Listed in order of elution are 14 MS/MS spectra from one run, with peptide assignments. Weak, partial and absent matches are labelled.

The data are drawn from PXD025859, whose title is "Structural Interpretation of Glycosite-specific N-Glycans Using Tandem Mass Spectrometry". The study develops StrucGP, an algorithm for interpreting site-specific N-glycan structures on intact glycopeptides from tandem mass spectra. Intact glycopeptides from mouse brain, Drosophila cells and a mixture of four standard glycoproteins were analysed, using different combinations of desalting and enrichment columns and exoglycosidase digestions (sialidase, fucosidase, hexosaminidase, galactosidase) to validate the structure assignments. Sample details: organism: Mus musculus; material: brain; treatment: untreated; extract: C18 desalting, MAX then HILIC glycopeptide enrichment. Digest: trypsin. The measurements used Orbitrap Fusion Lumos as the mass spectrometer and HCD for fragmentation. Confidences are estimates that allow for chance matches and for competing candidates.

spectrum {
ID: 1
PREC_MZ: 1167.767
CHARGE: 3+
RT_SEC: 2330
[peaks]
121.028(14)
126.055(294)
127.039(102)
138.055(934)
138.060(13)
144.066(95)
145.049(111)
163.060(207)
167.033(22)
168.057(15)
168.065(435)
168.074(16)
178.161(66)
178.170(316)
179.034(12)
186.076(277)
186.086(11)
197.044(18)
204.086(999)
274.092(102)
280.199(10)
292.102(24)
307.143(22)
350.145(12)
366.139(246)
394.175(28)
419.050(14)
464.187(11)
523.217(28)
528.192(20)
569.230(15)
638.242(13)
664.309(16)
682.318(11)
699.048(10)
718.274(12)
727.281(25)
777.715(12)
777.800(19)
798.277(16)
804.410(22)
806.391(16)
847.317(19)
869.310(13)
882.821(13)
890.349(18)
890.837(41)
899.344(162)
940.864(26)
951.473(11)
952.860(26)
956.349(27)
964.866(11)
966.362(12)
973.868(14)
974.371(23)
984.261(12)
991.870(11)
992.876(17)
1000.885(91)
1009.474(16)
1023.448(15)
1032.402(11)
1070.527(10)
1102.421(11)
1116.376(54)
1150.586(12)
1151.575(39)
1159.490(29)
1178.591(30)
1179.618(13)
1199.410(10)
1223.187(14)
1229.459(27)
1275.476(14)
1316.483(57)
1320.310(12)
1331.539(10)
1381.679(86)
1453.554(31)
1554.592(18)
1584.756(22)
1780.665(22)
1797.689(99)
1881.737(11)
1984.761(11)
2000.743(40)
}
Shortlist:
  NETHSIC[+57.0215]SAC[+57.0215]DESC[+57.0215]K, glycosylated (about 1703 Da of glycan, composition uncertain), taking the precursor as the M+1 isotope peak, 0.90
Matched peaks:
138.055	HexNAc fragment
144.066	HexNAc fragment
168.065	HexNAc-2H2O
186.076	HexNAc-H2O
204.086	HexNAc
307.143	y_2
366.139	HexHexNAc
394.175	y_3
464.187	b_4-H2O
523.217	y_4
528.192	Hex2HexNAc
569.230	b_5
638.242	y_5
664.309	b_6-H2O
682.318	b_6
718.274	y_12-H2O++
727.281	y_12++
777.800	y_13++
798.277	y_6
869.310	y_7
899.344	Y0++
956.349	y_8
1000.885	Y1++
1102.421	Y2++
1116.376	y_9
1229.459	y_10
1275.476	b_11
1316.483	y_11
1453.554	y_12
1554.592	y_13
1797.689	Y0
2000.743	Y1

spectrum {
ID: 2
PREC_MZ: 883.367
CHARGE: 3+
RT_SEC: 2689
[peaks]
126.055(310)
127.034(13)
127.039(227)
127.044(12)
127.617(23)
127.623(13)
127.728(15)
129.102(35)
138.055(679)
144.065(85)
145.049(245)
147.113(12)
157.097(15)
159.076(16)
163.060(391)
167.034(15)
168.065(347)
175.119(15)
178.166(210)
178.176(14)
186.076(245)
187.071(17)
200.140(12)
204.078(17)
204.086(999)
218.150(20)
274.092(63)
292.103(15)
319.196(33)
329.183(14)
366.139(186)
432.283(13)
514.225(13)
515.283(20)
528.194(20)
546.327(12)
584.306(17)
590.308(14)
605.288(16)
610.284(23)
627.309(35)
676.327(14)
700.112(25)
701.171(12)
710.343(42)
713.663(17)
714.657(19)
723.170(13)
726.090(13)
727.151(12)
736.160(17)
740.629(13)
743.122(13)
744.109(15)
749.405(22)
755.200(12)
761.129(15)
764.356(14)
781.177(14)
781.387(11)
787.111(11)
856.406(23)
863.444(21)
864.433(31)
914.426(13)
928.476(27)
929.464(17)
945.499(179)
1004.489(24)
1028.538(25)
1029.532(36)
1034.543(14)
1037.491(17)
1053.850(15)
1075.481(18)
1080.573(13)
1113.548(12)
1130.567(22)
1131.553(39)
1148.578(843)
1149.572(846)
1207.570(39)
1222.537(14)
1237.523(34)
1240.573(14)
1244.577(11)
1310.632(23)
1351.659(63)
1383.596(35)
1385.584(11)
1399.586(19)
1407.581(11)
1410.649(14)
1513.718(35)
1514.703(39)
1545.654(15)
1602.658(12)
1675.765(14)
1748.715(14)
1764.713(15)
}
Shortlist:
  DAVNNITAK carrying about 1703 Da of N-glycan of unsettled composition, 0.90
Matched peaks:
129.102	y_1-H2O
138.055	HexNAc fragment
144.065	HexNAc fragment
147.113	y_1
159.076	a_2
168.065	HexNAc-2H2O
186.076	HexNAc-H2O
187.071	b_2
200.140	y_2-H2O
204.086	HexNAc
218.150	y_2
319.196	y_3
329.183	int. NIT
366.139	HexHexNAc
432.283	y_4
514.225	b_5
528.194	Hex2HexNAc
546.327	y_5
610.284	b_6-NH3
627.309	b_6
676.327	Y2++
710.343	b_7-H2O
781.387	b_8-H2O
945.499	Y0
1148.578	Y1
1149.572	Y1 13C
1351.659	Y2
1513.718	Y3
1675.765	Y4

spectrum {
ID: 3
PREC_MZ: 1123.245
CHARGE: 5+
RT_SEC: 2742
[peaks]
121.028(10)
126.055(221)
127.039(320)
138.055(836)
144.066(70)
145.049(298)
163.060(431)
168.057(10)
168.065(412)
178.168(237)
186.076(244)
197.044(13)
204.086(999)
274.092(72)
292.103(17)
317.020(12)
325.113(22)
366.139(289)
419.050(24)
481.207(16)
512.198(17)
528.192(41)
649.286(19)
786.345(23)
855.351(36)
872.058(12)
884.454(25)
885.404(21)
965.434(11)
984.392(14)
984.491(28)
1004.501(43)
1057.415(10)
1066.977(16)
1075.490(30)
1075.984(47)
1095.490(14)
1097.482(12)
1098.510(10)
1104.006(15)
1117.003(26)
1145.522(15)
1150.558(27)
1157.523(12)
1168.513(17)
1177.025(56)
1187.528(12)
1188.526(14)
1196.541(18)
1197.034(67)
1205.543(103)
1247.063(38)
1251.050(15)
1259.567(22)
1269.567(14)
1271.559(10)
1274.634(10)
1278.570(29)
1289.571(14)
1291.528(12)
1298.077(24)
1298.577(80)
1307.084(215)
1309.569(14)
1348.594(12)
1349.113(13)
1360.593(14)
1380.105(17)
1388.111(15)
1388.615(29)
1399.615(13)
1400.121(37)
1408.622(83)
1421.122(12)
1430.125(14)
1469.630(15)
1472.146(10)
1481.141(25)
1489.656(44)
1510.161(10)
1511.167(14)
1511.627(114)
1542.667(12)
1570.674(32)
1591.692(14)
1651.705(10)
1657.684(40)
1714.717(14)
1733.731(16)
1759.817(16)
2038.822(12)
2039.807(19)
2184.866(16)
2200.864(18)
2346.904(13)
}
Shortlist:
  YPHNHHVVNNTLEGNC[+57.0215]SSK with an N-glycan of composition HexNAc6Hex9Fuc1NeuAc2 (+3405.200 Da) (unlocalised), 0.90
Matched peaks:
138.055	HexNAc fragment
144.066	HexNAc fragment
168.065	HexNAc-2H2O
186.076	HexNAc-H2O
204.086	HexNAc
274.092	NeuAc-H2O
292.103	NeuAc
366.139	HexHexNAc
481.207	y_4
512.198	HexHexNAcFuc
528.192	Hex2HexNAc
649.286	b_5
786.345	b_6
885.404	b_7
965.434	y_17-NH3++
984.491	b_8
1098.510	b_9
1104.006	Y0++
1205.543	y_11-H2O
1278.570	Y1+Fuc++
1307.084	Y2++
1380.105	Y2+Fuc++
1388.111	Y3++
1388.615	Y3++ 13C

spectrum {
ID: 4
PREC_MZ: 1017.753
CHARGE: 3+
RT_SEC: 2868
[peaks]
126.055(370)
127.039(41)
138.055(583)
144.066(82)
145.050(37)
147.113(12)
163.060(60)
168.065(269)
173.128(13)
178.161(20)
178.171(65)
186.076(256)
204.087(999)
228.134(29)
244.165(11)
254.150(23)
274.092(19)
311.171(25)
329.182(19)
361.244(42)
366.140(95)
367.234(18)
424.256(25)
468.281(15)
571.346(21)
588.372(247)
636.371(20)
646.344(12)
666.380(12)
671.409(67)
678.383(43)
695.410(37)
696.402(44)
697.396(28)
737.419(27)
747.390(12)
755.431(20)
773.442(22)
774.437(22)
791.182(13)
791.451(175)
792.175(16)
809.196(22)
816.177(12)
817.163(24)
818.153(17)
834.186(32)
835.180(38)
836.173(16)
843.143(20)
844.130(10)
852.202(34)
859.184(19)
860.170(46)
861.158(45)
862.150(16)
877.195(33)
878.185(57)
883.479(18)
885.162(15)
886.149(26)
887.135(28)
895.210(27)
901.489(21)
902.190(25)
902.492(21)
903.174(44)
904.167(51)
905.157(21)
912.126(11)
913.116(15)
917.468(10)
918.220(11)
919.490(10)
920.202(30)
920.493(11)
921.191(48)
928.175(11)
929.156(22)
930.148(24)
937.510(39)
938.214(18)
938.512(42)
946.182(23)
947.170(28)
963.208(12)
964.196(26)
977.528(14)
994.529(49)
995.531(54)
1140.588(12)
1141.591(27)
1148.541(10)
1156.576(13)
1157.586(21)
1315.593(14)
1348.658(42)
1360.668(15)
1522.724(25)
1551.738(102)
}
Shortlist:
  SISEN[+1702.5813]ATATTEPK, 0.90
Elemental formula: C119H199N17O74
Matched peaks:
138.055	HexNAc fragment
144.066	HexNAc fragment
147.113	y_1
168.065	HexNAc-2H2O
173.128	a_2
186.076	HexNAc-H2O
204.087	HexNAc
244.165	y_2
366.140	HexHexNAc
646.344	y_6
747.390	y_7
1148.541	y_11
1348.658	Y0
1551.738	Y1

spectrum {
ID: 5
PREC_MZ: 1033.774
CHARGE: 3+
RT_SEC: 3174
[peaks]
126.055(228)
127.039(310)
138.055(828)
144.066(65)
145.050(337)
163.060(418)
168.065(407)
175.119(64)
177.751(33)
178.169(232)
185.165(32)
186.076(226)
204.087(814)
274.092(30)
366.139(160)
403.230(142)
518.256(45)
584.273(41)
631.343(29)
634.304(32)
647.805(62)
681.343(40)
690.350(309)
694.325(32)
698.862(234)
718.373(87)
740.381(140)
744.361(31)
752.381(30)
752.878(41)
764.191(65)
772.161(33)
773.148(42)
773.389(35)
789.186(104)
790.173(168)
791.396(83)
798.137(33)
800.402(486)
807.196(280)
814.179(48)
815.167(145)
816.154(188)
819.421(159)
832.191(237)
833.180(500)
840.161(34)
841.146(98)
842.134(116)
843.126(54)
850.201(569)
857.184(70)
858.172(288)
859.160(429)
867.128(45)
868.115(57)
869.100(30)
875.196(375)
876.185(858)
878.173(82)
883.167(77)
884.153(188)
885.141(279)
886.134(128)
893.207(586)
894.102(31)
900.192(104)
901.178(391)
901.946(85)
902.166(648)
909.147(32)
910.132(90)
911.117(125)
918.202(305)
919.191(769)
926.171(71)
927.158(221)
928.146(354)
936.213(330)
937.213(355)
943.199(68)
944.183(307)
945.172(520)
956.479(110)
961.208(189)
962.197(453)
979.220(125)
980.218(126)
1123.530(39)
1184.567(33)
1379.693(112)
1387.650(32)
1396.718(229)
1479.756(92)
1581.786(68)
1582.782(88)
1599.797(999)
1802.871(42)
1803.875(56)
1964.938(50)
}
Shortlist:
  LVN[+1702.5813]QC[+57.0215]ALEFFR, 0.90
Elemental formula: C127H203N19O67S
Matched peaks:
138.055	HexNAc fragment
144.066	HexNAc fragment
168.065	HexNAc-2H2O
175.119	y_1
185.165	a_2
186.076	HexNAc-H2O
204.087	HexNAc
366.139	HexHexNAc
584.273	y_9-NH3++
698.862	Y0++
800.402	Y1++
901.946	Y2++
1184.567	y_9
1396.718	Y0
1599.797	Y1
1802.871	Y2
1803.875	Y2 13C
1964.938	Y3

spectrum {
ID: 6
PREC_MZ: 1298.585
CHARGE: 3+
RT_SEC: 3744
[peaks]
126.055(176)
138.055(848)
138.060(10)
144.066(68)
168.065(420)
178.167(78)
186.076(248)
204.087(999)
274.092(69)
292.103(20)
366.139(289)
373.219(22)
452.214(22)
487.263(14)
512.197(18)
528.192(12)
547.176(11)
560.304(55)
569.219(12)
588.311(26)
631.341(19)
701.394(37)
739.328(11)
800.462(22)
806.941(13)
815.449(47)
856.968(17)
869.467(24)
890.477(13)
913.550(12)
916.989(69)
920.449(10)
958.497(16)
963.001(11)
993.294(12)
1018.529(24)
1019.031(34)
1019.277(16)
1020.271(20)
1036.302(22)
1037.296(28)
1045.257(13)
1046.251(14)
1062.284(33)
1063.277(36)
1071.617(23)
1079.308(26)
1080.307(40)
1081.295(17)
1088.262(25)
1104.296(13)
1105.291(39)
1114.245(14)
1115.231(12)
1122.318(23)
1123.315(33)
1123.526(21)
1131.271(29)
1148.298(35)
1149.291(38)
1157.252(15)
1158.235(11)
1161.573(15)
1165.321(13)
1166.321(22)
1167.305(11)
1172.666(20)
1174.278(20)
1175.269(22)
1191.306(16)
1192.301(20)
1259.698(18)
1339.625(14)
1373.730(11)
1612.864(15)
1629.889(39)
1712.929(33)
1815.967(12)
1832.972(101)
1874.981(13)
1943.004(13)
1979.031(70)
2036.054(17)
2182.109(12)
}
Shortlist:
  GKANSTGTLVITNPTR with an N-glycan of about 2264 Da, composition not settled, 0.90
Matched peaks:
138.055	HexNAc fragment
144.066	HexNAc fragment
168.065	HexNAc-2H2O
186.076	HexNAc-H2O
204.087	HexNAc
366.139	HexHexNAc
373.219	y_3
487.263	y_4
512.197	HexHexNAcFuc
528.192	Hex2HexNAc
588.311	y_5
701.394	y_6
800.462	y_7
815.449	Y0++
913.550	y_8
916.989	Y1++
1018.529	Y2++
1019.031	Y2++ 13C
1071.617	y_10
1172.666	y_11
1259.698	y_12
1373.730	y_13
1629.889	Y0
1832.972	Y1
1979.031	Y1+Fuc
2036.054	Y2
2182.109	Y2+Fuc

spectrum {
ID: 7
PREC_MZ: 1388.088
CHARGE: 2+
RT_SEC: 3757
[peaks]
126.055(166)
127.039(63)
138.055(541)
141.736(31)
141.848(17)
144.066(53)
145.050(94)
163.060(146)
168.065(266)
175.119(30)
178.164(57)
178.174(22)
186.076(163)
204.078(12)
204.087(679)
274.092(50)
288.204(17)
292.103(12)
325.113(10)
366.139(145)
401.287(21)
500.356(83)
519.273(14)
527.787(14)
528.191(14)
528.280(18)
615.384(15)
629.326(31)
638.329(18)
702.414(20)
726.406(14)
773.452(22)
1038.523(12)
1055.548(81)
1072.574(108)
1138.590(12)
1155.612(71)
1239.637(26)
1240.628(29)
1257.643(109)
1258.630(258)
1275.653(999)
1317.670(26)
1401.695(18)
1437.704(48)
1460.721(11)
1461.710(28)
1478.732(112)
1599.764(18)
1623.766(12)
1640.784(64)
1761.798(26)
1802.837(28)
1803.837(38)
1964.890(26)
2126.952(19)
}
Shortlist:
  QGNASDVILR carrying about 1703 Da of N-glycan of unsettled composition, 0.90
Matched peaks:
138.055	HexNAc fragment
144.066	HexNAc fragment
168.065	HexNAc-2H2O
175.119	y_1
186.076	HexNAc-H2O
204.087	HexNAc
288.204	y_2
366.139	HexHexNAc
401.287	y_3
500.356	y_4
528.191	Hex2HexNAc
615.384	y_5
638.329	Y1++
702.414	y_6
773.452	y_7
1072.574	Y0
1275.653	Y1
1478.732	Y2
1640.784	Y3
1802.837	Y4
1803.837	Y4 13C
1964.890	Y5

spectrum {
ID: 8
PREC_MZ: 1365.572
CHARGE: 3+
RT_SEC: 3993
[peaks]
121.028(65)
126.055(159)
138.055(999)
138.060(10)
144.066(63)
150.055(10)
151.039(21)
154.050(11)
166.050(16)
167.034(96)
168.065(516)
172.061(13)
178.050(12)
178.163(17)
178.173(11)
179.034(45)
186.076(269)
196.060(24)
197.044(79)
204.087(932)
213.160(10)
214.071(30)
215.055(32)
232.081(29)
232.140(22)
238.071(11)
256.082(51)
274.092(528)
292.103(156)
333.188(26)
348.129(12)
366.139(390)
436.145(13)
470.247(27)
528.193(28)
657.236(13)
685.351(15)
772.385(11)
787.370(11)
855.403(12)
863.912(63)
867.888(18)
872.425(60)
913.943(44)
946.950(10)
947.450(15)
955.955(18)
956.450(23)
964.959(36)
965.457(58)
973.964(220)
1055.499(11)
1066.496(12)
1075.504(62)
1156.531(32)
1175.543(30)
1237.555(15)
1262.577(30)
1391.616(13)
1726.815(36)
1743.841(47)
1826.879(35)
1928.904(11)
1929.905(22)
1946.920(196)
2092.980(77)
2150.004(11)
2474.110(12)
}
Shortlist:
  VLTNQESPYQNHTGR with an N-glycan of about 2351 Da, composition not settled, 0.90
Matched peaks:
138.055	HexNAc fragment
144.066	HexNAc fragment
168.065	HexNAc-2H2O
186.076	HexNAc-H2O
204.087	HexNAc
213.160	b_2
232.140	y_2
274.092	NeuAc-H2O
292.103	NeuAc
333.188	y_3
366.139	HexHexNAc
470.247	y_4
528.193	Hex2HexNAc
657.236	HexHexNAcNeuAc
685.351	b_6
772.385	b_7
872.425	Y0++
973.964	Y1++
1075.504	Y2++
1156.531	Y3++
1237.555	Y4++
1743.841	Y0
1946.920	Y1
2092.980	Y1+Fuc
2150.004	Y2
2474.110	Y4

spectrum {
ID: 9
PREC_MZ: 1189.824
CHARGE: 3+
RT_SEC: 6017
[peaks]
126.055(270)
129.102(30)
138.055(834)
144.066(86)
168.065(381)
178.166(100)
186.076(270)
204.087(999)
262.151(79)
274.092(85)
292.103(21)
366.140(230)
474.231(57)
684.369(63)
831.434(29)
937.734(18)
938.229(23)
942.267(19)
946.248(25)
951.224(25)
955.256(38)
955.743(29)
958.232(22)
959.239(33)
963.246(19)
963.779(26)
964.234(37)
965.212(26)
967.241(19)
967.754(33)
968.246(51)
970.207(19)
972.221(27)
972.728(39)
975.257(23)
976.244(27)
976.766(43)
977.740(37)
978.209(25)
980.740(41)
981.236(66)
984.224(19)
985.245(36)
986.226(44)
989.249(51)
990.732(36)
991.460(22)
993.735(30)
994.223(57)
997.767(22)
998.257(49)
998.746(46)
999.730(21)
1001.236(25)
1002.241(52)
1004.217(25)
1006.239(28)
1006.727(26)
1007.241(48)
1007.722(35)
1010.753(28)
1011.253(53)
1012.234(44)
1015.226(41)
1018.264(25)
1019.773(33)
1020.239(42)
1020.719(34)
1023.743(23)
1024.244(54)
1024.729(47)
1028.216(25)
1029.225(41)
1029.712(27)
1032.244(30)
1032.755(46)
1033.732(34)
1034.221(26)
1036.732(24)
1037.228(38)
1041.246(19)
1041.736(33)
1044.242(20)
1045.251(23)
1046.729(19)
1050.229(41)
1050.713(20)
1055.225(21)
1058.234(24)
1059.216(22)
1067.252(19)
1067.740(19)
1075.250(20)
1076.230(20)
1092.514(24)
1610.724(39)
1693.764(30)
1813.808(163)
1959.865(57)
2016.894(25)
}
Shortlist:
  FENQTC[+57.0215]FPLPDSR, glycosylated (about 1956 Da of glycan, composition uncertain), taking the precursor as the M+1 isotope peak, 0.90
Matched peaks:
138.055	HexNAc fragment
144.066	HexNAc fragment
168.065	HexNAc-2H2O
186.076	HexNAc-H2O
204.087	HexNAc
262.151	y_2
366.140	HexHexNAc
474.231	y_4
684.369	y_6
831.434	y_7
991.460	y_8
1092.514	y_9
1610.724	Y0
1813.808	Y1
1959.865	Y1+Fuc
2016.894	Y2

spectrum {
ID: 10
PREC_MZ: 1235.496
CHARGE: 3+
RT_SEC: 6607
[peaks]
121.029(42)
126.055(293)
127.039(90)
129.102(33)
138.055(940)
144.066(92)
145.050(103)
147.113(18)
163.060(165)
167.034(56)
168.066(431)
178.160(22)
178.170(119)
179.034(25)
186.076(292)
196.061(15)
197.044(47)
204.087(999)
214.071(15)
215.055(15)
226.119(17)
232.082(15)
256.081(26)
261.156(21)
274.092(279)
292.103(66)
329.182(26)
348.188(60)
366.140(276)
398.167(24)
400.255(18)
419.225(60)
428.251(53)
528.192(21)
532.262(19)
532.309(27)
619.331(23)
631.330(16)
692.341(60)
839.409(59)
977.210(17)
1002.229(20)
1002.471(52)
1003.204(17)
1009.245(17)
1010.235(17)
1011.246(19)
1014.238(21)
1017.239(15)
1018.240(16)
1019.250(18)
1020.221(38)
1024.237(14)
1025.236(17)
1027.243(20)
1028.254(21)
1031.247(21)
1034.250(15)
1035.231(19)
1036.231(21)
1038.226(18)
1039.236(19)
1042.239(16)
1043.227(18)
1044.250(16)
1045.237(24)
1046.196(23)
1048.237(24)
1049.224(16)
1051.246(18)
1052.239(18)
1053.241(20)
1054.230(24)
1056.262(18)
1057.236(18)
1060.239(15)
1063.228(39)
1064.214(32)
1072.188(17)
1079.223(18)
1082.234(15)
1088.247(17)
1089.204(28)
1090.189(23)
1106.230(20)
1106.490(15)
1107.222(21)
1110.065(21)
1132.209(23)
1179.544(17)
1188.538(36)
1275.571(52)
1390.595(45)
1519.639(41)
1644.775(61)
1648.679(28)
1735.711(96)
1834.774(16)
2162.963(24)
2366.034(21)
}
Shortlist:
  ITNVSEEDSGEYFC[+57.0215]LASNK plus an N-glycan near 1541 Da; its composition is open, taking the precursor as the M+1 isotope peak, 0.90
Matched peaks:
129.102	y_1-H2O
138.055	HexNAc fragment
144.066	HexNAc fragment
147.113	y_1
168.066	HexNAc-2H2O
186.076	HexNAc-H2O
204.087	HexNAc
261.156	y_2
329.182	b_3
348.188	y_3
366.140	HexHexNAc
400.255	a_4
419.225	y_4
428.251	b_4
528.192	Hex2HexNAc
532.309	y_5
692.341	y_6
839.409	y_7
1002.471	y_8
1188.538	y_10
1275.571	y_11
1390.595	y_12
1519.639	y_13
1648.679	y_14
1735.711	y_15
1834.774	y_16
2162.963	Y0
2366.034	Y1

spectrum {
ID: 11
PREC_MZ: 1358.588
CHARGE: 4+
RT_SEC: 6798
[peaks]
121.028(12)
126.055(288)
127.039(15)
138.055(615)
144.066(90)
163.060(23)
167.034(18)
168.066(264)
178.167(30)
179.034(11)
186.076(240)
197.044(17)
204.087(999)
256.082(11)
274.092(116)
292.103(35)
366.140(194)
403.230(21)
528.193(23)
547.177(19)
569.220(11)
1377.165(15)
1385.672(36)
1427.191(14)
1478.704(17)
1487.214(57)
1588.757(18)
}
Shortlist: no reliable match

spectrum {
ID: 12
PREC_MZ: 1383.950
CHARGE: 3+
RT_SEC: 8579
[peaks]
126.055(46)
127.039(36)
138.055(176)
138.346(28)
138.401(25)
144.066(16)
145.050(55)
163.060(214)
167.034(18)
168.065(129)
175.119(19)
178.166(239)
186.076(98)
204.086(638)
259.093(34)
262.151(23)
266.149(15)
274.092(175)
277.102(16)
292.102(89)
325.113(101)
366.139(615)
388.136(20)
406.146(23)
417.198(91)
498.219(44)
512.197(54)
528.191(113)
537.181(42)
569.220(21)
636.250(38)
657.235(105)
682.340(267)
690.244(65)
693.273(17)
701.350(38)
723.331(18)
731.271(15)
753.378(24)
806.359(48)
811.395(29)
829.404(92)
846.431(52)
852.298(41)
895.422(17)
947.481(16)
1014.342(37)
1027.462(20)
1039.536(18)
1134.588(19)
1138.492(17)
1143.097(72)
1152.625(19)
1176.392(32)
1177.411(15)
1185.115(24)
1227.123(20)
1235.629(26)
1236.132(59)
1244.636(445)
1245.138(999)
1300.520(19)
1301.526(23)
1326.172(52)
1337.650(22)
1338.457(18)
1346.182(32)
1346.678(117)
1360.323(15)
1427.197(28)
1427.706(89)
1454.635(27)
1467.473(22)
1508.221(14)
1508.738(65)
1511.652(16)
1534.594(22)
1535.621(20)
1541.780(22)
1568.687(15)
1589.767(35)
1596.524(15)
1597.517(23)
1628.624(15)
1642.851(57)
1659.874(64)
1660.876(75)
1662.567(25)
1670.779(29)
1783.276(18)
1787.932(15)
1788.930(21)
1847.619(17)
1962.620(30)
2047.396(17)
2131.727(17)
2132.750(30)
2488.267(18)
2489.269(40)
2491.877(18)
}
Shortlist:
  TAADATGLQPILNQFTPANVSR plus an N-glycan near 1865 Da; its composition is open, 0.90
Matched peaks:
138.055	HexNAc fragment
144.066	HexNAc fragment
168.065	HexNAc-2H2O
175.119	y_1
186.076	HexNAc-H2O
204.086	HexNAc
262.151	y_2
366.139	HexHexNAc
528.191	Hex2HexNAc
701.350	b_8
811.395	b_9-H2O
829.404	b_9
1039.536	b_11
1143.097	Y0++
1152.625	b_12
1244.636	Y1++
1245.138	Y1++ 13C
1346.182	Y2++
1427.197	Y3++
1427.706	Y3++ 13C
1508.221	Y4++
1541.780	b_15
1642.851	b_16
2488.267	Y1
2489.269	Y1 13C

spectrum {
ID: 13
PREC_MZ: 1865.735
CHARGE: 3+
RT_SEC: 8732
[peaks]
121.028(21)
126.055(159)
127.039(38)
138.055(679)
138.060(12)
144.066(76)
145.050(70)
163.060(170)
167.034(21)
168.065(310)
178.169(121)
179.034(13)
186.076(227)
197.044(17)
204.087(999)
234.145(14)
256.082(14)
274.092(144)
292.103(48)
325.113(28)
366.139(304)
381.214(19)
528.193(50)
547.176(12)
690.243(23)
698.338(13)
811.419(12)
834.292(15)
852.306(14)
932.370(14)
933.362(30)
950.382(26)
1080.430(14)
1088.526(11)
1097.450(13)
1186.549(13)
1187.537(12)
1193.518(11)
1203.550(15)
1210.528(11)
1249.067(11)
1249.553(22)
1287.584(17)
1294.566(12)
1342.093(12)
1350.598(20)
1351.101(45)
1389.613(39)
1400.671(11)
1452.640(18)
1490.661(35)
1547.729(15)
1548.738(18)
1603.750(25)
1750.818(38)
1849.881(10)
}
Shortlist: unknown

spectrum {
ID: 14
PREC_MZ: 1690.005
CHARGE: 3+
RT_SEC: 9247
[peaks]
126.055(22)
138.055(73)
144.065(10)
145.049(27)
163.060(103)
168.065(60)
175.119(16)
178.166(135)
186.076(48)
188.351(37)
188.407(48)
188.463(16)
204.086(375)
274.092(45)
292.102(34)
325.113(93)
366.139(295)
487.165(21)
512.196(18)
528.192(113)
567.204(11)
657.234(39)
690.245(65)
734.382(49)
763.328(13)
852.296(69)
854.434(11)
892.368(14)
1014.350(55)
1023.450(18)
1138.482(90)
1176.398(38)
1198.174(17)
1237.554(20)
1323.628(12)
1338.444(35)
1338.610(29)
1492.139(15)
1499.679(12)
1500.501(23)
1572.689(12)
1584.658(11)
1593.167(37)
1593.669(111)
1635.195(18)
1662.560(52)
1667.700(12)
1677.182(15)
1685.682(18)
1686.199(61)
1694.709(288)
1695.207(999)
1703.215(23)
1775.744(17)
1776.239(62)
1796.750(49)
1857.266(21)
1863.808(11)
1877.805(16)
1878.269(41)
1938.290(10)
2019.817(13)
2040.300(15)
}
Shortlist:
  C[+57.0215]FVC[+57.0215]PVEYNNDTNSFTVDC[+57.0215]EPSDLFR with an N-glycan of about 1882 Da, composition not settled, taking the precursor as the M+1 isotope peak, 0.90
Matched peaks:
138.055	HexNAc fragment
144.065	HexNAc fragment
168.065	HexNAc-2H2O
175.119	y_1
186.076	HexNAc-H2O
204.086	HexNAc
274.092	NeuAc-H2O
292.102	NeuAc
366.139	HexHexNAc
512.196	HexHexNAcFuc
528.192	Hex2HexNAc
567.204	b_4
657.234	HexHexNAcNeuAc
734.382	y_6
763.328	b_6
892.368	b_7
1023.450	y_8
1138.482	y_9
1237.554	y_10
1338.610	y_11
1572.689	y_13
1593.167	Y0++
1593.669	Y0++ 13C
1694.709	Y1++
1695.207	Y1++ 13C